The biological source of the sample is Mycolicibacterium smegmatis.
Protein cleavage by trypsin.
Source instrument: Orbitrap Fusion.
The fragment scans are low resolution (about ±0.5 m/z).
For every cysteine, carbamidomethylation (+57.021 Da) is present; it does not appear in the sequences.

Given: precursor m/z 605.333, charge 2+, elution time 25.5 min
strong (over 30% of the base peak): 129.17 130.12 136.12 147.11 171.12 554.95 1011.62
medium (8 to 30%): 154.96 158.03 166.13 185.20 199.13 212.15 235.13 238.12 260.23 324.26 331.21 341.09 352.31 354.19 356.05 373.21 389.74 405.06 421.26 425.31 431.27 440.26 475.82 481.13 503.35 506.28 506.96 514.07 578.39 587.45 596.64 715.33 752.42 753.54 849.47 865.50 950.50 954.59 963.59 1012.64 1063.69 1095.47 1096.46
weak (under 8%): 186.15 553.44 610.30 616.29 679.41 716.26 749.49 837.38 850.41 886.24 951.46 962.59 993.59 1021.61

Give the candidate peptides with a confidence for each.
  TPGGGSHLTAAIK, probability 99%

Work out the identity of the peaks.
129.17: y1-H2O | 147.11: y1 | 171.12: a2 | 199.13: b2 | 238.12: b3-H2O | 260.23: y2 | 331.21: y3 | 354.19: b8++ | 503.35: y5 | 506.28: y11++ | 554.95: y12++ | 596.64: p-H2O++ | 616.29: y6 | 679.41: a8 | 753.54: y7 | 950.50: b11 | 951.46: b11 iso1 | 954.59: y10 | 993.59: y11-H2O | 1011.62: y11 | 1012.64: y11 iso1 | 1063.69: b12

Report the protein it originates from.
Topoisomerase subunit TopoN (topoN, A0QPN2), residues 327 to 339.

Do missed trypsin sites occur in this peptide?
Zero missed sites.

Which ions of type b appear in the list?
b2, b8, b11 and b12.

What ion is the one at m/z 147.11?
The ion observed at m/z 147.11 is y1. It represents the last residue (K), charge 1+.